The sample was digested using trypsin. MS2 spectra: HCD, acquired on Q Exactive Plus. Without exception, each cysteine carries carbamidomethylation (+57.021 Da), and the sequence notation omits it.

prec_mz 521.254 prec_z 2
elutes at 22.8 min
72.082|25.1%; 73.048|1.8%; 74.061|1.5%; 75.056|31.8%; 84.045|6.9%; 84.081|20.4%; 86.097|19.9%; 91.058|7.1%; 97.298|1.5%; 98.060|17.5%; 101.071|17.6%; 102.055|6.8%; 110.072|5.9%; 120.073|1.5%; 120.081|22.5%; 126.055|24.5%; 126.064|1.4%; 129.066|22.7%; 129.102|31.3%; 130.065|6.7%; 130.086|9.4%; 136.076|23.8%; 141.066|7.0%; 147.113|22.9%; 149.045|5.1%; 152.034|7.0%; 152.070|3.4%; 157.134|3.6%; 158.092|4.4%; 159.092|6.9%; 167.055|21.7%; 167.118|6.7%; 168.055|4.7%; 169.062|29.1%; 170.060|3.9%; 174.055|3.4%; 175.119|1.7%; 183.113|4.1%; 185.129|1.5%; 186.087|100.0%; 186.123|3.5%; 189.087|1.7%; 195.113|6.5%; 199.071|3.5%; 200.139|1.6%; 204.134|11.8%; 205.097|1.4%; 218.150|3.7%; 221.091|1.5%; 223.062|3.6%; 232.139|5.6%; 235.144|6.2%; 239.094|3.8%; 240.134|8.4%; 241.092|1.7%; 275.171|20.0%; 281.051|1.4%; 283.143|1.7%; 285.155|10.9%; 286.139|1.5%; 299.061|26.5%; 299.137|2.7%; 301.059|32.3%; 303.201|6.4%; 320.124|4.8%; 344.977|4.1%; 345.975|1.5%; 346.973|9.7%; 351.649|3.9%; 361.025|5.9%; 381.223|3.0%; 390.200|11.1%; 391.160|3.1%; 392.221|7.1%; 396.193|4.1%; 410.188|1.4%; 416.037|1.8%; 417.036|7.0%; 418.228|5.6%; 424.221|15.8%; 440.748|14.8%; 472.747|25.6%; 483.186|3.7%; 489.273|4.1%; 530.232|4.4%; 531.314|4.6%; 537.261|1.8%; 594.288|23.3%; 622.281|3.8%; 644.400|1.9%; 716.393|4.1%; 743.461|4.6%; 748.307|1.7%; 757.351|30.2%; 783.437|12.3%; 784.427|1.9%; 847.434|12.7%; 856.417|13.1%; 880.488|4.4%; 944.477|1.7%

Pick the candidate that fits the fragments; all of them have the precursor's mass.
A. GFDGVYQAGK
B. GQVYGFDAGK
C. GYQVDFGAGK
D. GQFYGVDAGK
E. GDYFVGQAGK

B. b and y ions matched: 5 for A, 10 for B, 6 for C, 7 for D and 4 for E.

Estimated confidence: 99%
Matched peaks:
72.08 → V immonium
84.05 → Q-NH3 immonium
84.08 → K-NH3 immonium
101.07 → Q immonium
120.08 → F immonium
129.10 → y1-H2O
130.09 → y1-NH3
136.08 → Y immonium
147.11 → y1
158.09 → a2
169.06 → b2-NH3
186.09 → b2
186.12 → y2-H2O
204.13 → y2
275.17 → y3
285.16 → b3
320.12 → int(GFD)
390.20 → y4
391.16 → int(GFDA)
483.19 → int(YGFD)
537.26 → y5
594.29 → y6
757.35 → y7
856.42 → y8
Further peaks fit a co-eluting peptide: GAESHHTVVLIDGVK (3+, m/z 521.28): b2 129.07, y3 303.20, y4 418.23, y5 531.31, y6 644.40, y7 743.46